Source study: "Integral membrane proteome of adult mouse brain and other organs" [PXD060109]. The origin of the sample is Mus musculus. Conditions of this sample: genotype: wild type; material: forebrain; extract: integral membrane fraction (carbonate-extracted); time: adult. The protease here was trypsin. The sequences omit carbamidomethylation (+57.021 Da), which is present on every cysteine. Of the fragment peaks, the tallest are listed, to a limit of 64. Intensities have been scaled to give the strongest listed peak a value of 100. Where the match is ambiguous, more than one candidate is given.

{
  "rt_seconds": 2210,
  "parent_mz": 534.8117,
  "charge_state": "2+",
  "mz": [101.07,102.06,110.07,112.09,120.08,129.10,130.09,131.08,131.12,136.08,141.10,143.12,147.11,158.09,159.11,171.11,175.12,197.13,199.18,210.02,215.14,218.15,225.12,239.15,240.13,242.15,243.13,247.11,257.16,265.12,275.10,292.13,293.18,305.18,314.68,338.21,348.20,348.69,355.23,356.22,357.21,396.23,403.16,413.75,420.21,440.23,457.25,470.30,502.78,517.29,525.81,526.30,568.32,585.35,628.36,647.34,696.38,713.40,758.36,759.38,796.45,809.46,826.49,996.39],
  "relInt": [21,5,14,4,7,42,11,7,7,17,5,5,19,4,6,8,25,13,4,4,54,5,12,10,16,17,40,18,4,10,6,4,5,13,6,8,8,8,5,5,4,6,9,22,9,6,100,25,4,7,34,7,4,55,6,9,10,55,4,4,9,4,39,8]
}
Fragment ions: 175.12 = y1 | 457.25 = y4 | 585.35 = y5 | 293.18 = y5^2+ | 713.40 = y6 | 357.21 = y6^2+ | 826.49 = y7 | 413.75 = y7^2+ | 243.13 = b2 | 356.22 = b3 | 158.09 = y1-NH3 | 440.23 = y4-NH3 | 568.32 = y5-NH3 | 696.38 = y6-NH3 | 348.69 = y6-NH3^2+ | 809.46 = y7-NH3 | 225.12 = b2-H2O | 338.21 = b3-H2O | 102.06 = a1 | 215.14 = a2 | 525.81 = precursor-H2O^2+ | 526.30 = precursor-NH3^2+ | 242.15 = int LQ | 257.16 = int QK | 355.23 = int LLQ | 101.07 = immonium Q | 112.09 = immonium R-NH3
Peptide matches:
- ELLQKPNAR 99%
Elemental formula: C46H81N15O14
Error: +0.1 ppm
From protein: Metabotropic glutamate receptor 3 (Grm3, Q9QYS2)
Species: Mus musculus
Observed mass: 1067.609 Da